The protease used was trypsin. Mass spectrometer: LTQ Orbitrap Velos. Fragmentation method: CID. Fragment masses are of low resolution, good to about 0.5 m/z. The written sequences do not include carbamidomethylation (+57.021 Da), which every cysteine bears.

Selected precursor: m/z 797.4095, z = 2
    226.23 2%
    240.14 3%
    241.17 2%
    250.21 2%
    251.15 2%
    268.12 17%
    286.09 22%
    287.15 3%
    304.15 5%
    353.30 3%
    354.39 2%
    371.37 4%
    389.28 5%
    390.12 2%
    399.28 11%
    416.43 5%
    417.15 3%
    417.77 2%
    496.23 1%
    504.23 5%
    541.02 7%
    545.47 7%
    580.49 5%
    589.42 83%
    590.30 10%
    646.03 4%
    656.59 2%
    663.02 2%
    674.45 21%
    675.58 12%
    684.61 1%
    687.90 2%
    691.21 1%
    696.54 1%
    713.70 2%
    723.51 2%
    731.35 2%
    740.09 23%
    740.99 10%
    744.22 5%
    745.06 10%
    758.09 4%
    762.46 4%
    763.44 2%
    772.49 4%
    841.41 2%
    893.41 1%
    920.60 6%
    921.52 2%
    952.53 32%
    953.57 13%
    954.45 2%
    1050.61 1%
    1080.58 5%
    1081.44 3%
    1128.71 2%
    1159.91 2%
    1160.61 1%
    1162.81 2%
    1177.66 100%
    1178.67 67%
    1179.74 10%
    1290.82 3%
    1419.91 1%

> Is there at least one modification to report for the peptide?
No, none.

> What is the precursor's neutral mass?
1592.804 Da = 2 × (m/z − 1.00728).

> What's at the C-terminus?
R, arginine.

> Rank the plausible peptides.
DSTIPKYDEEKLR
Reliability: 99%

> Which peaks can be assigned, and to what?
y3: 416.43
y4: 545.47
y5: 674.45
y7: 952.53
y8: 1080.58
y8++: 541.02
y9: 1177.66
y9++: 589.42
y10: 1290.82
y10++: 646.03
y12++: 740.09
b3: 304.15
b4: 417.15
b8: 920.60
y6-NH3: 772.49
y9-H2O++: 580.49
b3-H2O: 286.09
b4-H2O: 399.28
a4: 389.28
y5 M+1: 675.58
b8 M+1: 921.52
y7 M+1: 953.57
y8 M+1: 1081.44

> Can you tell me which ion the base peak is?
m/z 1177.66 represents y9, namely the last 9 residues (PKYDEEKLR), charge 1+.